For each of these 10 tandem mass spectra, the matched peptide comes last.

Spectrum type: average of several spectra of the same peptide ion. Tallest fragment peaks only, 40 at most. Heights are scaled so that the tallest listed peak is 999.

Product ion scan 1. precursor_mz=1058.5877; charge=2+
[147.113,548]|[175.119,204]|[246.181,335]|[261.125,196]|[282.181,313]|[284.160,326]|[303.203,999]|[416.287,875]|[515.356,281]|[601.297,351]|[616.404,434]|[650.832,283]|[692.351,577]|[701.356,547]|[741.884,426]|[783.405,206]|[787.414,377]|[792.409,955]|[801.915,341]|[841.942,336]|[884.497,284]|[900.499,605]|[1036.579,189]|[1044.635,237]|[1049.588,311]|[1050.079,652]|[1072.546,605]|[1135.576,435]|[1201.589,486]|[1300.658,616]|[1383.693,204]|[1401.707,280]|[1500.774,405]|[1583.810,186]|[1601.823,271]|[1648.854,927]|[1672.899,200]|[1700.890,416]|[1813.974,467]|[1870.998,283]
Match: RVGETLMIGDEVTVTVLGVK - 99%
Assignments: y1 147.113 | y2 246.181 | y3 303.203 | y4 416.287 | y5 515.356 | y6 616.404 | y10 1044.635 | b7 787.414 | b8 900.499 | b10 1072.546 | b11 1201.589 | b11^2 601.297 | b12 1300.658 | b12^2 650.832 | b13 1401.707 | b13^2 701.356 | b14 1500.774 | b15 1601.823 | b16 1700.890 | b17 1813.974 | b18 1870.998 | b13-H2O 1383.693 | b13-H2O^2 692.351 | b14-H2O^2 741.884 | b15-H2O 1583.810 | b15-H2O^2 792.409 | b16-H2O^2 841.942 | a16 1672.899 | precursor-H2O^2 1049.588 | precursor-NH3^2 1050.079

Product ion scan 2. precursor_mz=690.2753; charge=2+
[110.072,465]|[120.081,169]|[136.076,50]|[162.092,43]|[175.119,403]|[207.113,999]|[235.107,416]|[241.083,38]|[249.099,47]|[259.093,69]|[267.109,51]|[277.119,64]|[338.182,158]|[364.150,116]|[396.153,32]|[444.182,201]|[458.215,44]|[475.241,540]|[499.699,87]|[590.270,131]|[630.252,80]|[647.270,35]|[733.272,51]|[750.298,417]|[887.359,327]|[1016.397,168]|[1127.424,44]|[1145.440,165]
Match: SFEEHC(+57.02)DHYR - 99%
Assignments: y1 175.119 | y2 338.182 | y3 475.241 | y4 590.270 | y5 750.298 | y6 887.359 | y6^2 444.182 | y7 1016.397 | y8 1145.440 | b2 235.107 | b3 364.150 | b5 630.252 | y3-NH3 458.215 | y5-NH3 733.272 | y7-H2O^2 499.699 | y8-H2O 1127.424 | a2 207.113 | int. EE-H2O 241.083 | int. EH-H2O 249.099 | int. EE 259.093 | int. EH 267.109 | int. FE 277.119 | int. EEH 396.153 | imm H 110.072 | imm F 120.081 | imm Y 136.076

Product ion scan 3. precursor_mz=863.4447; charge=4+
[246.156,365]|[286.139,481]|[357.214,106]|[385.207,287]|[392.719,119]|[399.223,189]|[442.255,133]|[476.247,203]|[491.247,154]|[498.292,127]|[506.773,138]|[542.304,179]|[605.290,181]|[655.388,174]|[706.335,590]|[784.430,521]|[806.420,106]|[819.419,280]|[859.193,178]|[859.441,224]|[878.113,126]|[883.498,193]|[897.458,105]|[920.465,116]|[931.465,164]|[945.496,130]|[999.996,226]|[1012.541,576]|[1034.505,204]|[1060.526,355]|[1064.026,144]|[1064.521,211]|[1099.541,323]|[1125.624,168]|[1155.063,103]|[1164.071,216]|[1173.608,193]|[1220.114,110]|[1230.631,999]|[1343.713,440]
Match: RTVNALEVELQAQHNLRDSLENTLTETEAR - 99%
Assignments: y2 246.156 | y4 476.247 | y5 605.290 | y6 706.335 | y7 819.419 | y8 920.465 | y9 1034.505 | y16^2 931.465 | y17^2 999.996 | y18^2 1064.026 | y19^2 1099.541 | y21^2 1220.114 | b5 542.304 | b6 655.388 | b7 784.430 | b7^2 392.719 | b8 883.498 | b8^2 442.255 | b9 1012.541 | b9^2 506.773 | b10 1125.624 | b21^3 806.420 | b23^3 878.113 | y20-NH3^2 1155.063 | precursor-NH3^4 859.193 | precursor-NH3^4 13C 859.441 | y18^2 13C 1064.521

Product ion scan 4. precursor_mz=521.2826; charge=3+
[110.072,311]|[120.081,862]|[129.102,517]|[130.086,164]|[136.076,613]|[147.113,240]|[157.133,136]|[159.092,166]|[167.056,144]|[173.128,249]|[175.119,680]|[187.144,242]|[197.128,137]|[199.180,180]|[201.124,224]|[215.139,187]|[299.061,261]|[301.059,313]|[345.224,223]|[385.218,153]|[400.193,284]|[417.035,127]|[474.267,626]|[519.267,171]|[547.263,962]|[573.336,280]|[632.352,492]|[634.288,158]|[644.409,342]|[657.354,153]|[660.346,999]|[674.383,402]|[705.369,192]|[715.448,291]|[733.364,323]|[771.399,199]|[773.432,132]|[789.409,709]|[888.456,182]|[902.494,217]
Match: RGGEFIIDTVEAVR - 99%
Assignments: y1 175.119 | y3 345.224 | y4 474.267 | y5 573.336 | y6 674.383 | y7 789.409 | y8 902.494 | b4 400.193 | b5 547.263 | b6 660.346 | b7 773.432 | b8 888.456 | y6-NH3 657.354 | y7-H2O 771.399 | a5 519.267 | a6 632.352 | int. TV-CO 173.128 | int. TV 201.124 | imm F 120.081

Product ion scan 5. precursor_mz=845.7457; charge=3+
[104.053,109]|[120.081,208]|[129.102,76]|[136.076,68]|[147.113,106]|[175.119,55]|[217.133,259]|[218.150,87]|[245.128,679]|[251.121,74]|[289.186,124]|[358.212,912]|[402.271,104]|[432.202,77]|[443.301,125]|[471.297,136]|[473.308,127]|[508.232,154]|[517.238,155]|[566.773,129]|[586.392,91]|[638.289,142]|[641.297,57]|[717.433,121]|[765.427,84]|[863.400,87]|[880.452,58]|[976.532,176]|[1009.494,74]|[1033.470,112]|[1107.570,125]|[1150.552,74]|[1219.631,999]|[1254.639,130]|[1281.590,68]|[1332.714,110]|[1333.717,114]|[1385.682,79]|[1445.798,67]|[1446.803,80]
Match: SIGHQDPGATSVMFMMQMLALAAK - 99%
Assignments: y1 147.113 | y2 218.150 | y3 289.186 | y4 402.271 | y5 473.308 | y6 586.392 | y7 717.433 | y9 976.532 | y10 1107.570 | y11 1254.639 | y12 1385.682 | b6 638.289 | b9 863.400 | b9^2 432.202 | b12 1150.552 | b13 1281.590 | b13^2 641.297 | y1-H2O 129.102 | b11-H2O 1033.470 | b11-H2O^2 517.238 | b12-H2O^2 566.773 | imm M 104.053 | imm F 120.081

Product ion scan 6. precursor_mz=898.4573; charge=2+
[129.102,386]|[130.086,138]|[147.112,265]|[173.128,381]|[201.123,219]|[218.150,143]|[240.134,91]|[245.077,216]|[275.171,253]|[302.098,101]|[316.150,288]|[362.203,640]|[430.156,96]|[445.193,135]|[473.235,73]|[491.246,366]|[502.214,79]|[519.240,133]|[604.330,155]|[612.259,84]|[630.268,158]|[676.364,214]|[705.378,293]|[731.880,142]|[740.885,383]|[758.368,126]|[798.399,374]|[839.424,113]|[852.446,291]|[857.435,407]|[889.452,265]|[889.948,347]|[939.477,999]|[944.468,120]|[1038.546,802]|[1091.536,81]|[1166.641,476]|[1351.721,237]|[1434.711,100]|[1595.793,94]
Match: SLDEGQKVSFTIESGAK - 99%
Assignments: y1 147.112 | y2 218.150 | y3 275.171 | y4 362.203 | y5 491.246 | y6 604.330 | y7 705.378 | y8 852.446 | y9 939.477 | y10 1038.546 | y11 1166.641 | y13 1351.721 | y13^2 676.364 | y14^2 740.885 | y15 1595.793 | y15^2 798.399 | b2 201.123 | b3 316.150 | b4 445.193 | b5 502.214 | b6 630.268 | b7 758.368 | b8 857.435 | b9 944.468 | b10 1091.536 | b13 1434.711 | y1-H2O 129.102 | y1-NH3 130.086 | y5-H2O 473.235 | y14-H2O^2 731.880 | b6-H2O 612.259 | b8-H2O 839.424 | a2 173.128 | precursor-H2O^2 889.452 | precursor-NH3^2 889.948 | int. DE 245.077 | int. DEG 302.098 | int. DEGQ 430.156

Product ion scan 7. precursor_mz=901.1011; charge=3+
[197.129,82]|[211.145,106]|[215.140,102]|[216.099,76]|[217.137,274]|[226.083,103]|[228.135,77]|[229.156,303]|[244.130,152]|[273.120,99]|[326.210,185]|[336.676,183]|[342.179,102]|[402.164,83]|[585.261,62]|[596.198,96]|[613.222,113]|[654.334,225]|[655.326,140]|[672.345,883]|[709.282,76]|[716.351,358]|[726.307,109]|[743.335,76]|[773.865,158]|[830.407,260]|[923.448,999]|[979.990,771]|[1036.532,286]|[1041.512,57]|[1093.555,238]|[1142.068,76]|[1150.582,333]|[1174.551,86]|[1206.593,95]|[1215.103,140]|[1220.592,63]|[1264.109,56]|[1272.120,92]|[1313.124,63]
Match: SANENNLIWIDLEMTGLDPERDR - 99%
Assignments: y5 672.345 | y5^2 336.676 | y12^2 716.351 | y13^2 773.865 | y14^2 830.407 | y15^2 923.448 | y16^2 979.990 | y17^2 1036.532 | y18^2 1093.555 | y19^2 1150.582 | y20^2 1215.103 | y21^2 1272.120 | b3 273.120 | b4 402.164 | b7 743.335 | b21^2 1206.593 | b22^2 1264.109 | y5-H2O 654.334 | y19-NH3^2 1142.068 | b6-NH3 613.222 | b7-NH3 726.307 | int. NL 228.135 | int. NNL 342.179

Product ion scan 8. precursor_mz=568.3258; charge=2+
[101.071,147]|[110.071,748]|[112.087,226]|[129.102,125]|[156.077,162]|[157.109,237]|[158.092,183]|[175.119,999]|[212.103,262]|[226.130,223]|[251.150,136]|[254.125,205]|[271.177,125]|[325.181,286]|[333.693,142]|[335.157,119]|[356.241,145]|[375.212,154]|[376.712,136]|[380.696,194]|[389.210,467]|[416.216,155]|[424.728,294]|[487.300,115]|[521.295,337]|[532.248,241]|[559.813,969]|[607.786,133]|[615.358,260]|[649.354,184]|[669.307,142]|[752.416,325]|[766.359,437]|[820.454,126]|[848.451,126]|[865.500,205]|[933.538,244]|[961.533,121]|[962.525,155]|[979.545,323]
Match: RNIHQQALR - 99%
Assignments: y1 175.119 | y4 487.300 | y5 615.358 | y6 752.416 | y6^2 376.712 | y7 865.500 | y8 979.545 | b4 521.295 | b5 649.354 | b5^2 325.181 | b6^2 389.210 | b7 848.451 | b7^2 424.728 | b8 961.533 | y1-H2O 157.109 | y1-NH3 158.092 | y2-NH3 271.177 | y8-NH3 962.525 | b2-NH3 254.125 | b6-NH3^2 380.696 | b7-NH3^2 416.216 | a3 356.241 | a7 820.454 | a8 933.538 | precursor-NH3^2 559.813 | int. IH 251.150 | imm Q 101.071 | imm H 110.071 | imm R-NH3 112.087

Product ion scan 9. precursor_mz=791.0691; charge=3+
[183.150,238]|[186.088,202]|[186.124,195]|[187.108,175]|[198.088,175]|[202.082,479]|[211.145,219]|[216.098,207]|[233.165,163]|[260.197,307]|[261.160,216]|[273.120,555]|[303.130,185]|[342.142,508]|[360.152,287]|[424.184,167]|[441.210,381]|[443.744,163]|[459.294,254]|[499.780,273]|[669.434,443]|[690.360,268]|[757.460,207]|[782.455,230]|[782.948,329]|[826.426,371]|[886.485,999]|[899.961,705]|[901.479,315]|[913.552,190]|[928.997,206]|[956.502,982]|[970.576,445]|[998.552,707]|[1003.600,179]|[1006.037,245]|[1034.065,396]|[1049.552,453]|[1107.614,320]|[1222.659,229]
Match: SGQSVIFN(+0.98)ESVDHGPFPLAQLK - 90%
Assignments: y2 260.197 | y4 459.294 | y6 669.434 | y8 913.552 | y9 970.576 | y11 1222.659 | b3 273.120 | b4 360.152 | b4-H2O 342.142 | b5-H2O 441.210

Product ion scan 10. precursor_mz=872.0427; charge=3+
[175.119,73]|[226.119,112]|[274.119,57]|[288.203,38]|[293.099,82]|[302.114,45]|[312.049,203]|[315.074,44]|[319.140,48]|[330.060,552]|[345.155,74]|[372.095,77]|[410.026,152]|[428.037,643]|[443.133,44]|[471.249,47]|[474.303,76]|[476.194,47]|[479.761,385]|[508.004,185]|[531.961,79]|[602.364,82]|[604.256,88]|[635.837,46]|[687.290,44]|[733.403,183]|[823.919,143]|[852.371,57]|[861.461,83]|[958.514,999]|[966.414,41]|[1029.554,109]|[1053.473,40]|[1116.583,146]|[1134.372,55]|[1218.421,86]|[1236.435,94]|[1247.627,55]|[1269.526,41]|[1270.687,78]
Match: S(+79.97)FGAMQTFNSSEMSAPQMQSVLR - 99%
Assignments: y1 175.119 | y2 288.203 | y4 474.303 | y5 602.364 | y6 733.403 | y7 861.461 | y8 958.514 | y8^2 479.761 | y9 1029.554 | y10 1116.583 | y11 1247.627 | b2 315.074 | b3 372.095 | b4 443.133 | y8-NH3^2 471.249 | b3-H3PO4 274.119 | b4-H3PO4 345.155 | b5-H3PO4 476.194 | b6-H3PO4 604.256 | b8-H3PO4 852.371 | b9-H3PO4 966.414 | b12-H3PO4 1269.526 | int. PQ 226.119

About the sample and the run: Sample organism: Escherichia coli. Fragmentation = HCD.